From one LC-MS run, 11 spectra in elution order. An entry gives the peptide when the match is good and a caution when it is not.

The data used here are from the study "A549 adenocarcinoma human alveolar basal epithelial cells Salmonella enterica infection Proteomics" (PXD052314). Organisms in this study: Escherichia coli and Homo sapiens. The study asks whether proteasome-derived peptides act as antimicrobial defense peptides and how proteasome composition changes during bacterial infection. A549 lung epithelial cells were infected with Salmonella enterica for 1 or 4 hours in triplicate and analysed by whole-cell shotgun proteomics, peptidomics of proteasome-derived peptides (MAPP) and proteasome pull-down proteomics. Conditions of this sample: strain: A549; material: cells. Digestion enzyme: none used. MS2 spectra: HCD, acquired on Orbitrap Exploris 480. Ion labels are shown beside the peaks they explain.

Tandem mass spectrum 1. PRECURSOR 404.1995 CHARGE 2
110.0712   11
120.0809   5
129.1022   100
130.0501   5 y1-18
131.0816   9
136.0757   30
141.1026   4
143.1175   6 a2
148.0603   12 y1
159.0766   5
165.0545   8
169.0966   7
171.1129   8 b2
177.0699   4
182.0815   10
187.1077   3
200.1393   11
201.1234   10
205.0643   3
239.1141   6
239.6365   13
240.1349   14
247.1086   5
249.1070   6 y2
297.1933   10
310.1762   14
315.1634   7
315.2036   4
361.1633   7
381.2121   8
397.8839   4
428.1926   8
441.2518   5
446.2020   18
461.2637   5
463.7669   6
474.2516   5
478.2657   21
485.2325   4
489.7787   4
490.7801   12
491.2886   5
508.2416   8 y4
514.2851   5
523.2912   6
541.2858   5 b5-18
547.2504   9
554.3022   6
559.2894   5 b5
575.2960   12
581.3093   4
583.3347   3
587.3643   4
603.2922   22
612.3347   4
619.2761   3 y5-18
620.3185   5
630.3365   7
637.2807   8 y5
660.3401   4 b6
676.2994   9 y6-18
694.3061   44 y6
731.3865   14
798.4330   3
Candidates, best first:
- LGEKMTE - 85%
Elemental formula: C33H58N8O13S | Monoisotopic mass: 806.3844 Da | Error: +0.1 ppm | Share of listed intensity explained: 19% | Observed mass: 806.384 Da | Residues whose order the peaks leave open: K4-M5
Further peaks fit a co-eluting peptide: TCRLEKPAKY (3+, m/z 403.55): y1 182.0815, b2 205.0643, y2 310.1762, b3 361.1633, y3 381.2121, b4 474.2516, y4 478.2657, b5 603.2922, b6 731.3865

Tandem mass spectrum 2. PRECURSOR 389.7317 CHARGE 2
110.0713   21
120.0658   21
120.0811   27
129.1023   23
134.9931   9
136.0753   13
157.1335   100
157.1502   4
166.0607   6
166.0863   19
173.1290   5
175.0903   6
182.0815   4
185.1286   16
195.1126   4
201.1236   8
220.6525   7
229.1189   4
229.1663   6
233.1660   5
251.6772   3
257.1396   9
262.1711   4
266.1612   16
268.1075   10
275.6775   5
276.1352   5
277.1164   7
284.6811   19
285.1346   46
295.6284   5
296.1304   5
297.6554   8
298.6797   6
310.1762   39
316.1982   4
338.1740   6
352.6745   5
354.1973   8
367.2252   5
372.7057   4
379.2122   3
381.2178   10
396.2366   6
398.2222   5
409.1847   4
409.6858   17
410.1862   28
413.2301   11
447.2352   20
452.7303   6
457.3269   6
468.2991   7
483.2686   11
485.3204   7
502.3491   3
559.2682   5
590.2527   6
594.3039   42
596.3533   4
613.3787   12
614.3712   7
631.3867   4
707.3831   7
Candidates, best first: unknown
Observed mass: 777.449 Da

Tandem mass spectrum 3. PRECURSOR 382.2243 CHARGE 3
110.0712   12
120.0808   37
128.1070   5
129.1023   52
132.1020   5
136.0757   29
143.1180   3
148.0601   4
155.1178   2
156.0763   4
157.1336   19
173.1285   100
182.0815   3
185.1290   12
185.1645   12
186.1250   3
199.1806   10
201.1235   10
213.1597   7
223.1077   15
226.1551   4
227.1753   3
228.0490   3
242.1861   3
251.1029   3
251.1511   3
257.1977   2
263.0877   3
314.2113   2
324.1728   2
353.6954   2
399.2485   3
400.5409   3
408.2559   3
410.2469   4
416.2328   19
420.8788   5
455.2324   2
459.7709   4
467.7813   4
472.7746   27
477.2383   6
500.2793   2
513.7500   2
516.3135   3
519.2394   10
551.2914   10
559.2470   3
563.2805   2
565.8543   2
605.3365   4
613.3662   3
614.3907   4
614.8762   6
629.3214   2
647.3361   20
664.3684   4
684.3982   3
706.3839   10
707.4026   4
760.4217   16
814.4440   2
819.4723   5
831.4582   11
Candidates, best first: unknown
Observed mass: 1143.651 Da

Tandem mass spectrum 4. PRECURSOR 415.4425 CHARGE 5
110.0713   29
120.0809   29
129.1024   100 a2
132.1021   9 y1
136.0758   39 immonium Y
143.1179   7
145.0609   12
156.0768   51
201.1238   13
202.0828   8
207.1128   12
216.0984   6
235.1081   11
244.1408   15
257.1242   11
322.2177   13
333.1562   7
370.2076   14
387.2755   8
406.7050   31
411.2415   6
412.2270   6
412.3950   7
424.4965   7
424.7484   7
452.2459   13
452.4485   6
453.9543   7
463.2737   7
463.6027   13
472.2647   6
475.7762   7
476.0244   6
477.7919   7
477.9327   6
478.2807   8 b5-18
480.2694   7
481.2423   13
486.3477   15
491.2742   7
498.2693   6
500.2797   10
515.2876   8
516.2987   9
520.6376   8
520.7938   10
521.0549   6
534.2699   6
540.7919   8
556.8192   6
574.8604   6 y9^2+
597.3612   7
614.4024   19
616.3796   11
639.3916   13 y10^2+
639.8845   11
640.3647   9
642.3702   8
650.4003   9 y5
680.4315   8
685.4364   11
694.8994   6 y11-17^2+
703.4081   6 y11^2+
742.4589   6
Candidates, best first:
- GVKPNATQEELKKAYRKL - 80%
Observed mass: 2072.176 Da
Further peaks fit a co-eluting peptide: SGAQVRVL (2+, m/z 415.25): b2 145.0609, b3 216.0984, y5 614.4024, y6 685.4364, y7 742.4589

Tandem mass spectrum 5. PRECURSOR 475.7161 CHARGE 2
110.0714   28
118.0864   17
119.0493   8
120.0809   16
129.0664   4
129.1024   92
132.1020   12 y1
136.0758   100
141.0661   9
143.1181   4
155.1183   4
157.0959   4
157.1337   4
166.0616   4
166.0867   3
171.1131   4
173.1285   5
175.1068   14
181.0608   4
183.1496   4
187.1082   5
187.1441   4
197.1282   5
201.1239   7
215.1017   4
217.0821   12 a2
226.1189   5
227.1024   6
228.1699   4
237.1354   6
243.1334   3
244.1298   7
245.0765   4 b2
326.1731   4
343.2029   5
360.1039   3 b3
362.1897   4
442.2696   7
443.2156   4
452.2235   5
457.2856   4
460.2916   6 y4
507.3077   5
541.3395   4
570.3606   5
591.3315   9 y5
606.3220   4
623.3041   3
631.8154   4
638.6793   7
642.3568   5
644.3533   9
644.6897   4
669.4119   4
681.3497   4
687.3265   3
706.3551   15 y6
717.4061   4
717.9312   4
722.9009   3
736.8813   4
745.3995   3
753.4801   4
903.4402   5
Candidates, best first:
- DEDMTARI - 60%
Observed mass: 949.418 Da

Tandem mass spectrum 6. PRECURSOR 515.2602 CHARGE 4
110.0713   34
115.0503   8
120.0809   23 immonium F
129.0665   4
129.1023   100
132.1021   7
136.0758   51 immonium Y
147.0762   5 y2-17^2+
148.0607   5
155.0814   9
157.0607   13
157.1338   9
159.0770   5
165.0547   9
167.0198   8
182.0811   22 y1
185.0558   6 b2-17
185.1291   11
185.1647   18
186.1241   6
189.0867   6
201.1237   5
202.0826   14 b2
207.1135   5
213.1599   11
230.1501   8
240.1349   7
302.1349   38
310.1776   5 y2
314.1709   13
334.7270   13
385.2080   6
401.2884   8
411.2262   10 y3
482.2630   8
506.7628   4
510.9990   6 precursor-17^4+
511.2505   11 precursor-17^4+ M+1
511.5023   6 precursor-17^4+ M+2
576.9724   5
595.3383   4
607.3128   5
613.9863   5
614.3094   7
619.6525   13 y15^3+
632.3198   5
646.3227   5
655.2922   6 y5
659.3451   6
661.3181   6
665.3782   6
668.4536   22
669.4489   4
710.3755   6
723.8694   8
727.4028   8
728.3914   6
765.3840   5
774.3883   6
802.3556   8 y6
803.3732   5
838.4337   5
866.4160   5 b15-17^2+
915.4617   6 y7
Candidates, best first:
- SNEEDRKVGKLFEDTKY - 90%
Elemental formula: C89H140N24O32 | Monoisotopic mass: 2057.0065 Da | Error: +2.5 ppm | Share of listed intensity explained: 28% | Observed mass: 2057.012 Da | Residues whose order the peaks leave open: S1-N2, E3-K10, E13-D14

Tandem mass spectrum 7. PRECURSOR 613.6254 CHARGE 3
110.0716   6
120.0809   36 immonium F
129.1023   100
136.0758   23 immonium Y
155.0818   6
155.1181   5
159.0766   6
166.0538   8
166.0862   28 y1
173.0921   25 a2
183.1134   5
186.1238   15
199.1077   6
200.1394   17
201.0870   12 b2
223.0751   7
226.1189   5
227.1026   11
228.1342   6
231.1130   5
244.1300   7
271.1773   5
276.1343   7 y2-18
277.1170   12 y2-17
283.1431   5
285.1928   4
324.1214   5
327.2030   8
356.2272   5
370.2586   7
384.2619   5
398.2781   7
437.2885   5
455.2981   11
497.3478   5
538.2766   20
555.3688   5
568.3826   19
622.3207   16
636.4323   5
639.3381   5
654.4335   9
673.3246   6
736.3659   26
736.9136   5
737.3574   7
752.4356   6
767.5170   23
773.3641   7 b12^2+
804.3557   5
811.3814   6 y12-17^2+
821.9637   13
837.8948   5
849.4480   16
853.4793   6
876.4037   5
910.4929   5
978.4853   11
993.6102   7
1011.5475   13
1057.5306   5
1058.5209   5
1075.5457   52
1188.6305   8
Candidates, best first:
- AEDKENYKKFYEQF - 60%
Observed mass: 1837.854 Da

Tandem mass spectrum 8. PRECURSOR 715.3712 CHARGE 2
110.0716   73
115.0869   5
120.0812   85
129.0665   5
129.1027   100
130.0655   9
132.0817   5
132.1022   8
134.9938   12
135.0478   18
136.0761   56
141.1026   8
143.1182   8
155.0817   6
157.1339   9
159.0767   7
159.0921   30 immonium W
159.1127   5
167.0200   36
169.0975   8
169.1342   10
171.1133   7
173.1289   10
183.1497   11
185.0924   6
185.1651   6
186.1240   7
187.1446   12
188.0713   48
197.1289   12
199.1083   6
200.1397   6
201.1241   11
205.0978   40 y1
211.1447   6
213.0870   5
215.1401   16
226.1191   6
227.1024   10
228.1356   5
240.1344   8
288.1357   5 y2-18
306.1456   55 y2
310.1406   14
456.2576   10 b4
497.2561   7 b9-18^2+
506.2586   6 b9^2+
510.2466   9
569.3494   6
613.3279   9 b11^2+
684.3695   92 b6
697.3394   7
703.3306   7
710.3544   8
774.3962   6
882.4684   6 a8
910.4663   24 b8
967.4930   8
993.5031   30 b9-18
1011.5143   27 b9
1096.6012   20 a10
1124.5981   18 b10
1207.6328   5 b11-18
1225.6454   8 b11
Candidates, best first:
- ARLDIDPETITW - 99%
Elemental formula: C64H100N16O21 | Monoisotopic mass: 1428.7249 Da | Error: +2.1 ppm | Share of listed intensity explained: 35% | Observed mass: 1428.728 Da | Residues whose order the peaks leave open: A1-D4, I5-D6, P7-E8

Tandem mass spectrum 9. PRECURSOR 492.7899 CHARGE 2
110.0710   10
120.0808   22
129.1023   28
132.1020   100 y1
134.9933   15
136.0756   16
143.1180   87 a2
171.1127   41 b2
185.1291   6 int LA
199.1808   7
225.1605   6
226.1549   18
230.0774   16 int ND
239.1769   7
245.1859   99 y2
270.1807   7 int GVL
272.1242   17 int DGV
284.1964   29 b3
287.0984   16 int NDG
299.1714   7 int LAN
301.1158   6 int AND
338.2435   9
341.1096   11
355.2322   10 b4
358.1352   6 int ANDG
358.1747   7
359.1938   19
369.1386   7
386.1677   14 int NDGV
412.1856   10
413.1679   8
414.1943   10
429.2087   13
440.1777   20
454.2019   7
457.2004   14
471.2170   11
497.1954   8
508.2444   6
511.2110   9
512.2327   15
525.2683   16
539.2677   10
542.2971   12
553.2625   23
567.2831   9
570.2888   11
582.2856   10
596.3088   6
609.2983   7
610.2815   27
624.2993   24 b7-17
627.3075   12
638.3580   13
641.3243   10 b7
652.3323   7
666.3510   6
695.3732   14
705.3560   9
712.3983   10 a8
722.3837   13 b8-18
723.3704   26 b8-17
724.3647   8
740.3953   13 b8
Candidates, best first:
- GILANDGVLL - 95%
Elemental formula: C44H77N11O14 | Monoisotopic mass: 983.5651 Da | Error: +0.1 ppm | Share of listed intensity explained: 52% | Observed mass: 983.565 Da | Residues whose order the peaks leave open: G1-I2, N5-G7

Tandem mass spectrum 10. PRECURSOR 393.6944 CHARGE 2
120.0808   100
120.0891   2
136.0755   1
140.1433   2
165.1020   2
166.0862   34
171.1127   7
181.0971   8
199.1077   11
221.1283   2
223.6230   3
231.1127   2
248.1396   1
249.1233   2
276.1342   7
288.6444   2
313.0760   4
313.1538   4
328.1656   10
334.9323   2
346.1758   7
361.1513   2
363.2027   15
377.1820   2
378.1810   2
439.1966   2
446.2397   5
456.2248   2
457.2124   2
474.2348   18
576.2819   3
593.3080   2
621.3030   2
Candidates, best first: unassigned
Observed mass: 785.374 Da

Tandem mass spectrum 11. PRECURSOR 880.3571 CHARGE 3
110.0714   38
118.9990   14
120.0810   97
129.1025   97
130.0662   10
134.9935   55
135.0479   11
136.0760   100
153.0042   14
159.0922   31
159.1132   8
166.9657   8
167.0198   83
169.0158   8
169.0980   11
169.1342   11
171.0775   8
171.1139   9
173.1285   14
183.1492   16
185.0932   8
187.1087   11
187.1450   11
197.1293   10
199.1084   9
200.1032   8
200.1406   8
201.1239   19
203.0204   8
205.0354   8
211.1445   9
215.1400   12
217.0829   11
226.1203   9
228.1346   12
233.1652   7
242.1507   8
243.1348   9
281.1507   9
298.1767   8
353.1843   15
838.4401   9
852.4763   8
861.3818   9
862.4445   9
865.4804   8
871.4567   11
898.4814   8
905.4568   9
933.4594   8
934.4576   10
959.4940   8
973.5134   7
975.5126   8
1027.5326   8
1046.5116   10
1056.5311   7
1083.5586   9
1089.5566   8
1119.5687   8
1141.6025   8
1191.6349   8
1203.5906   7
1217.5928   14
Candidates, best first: unknown
Observed mass: 2638.049 Da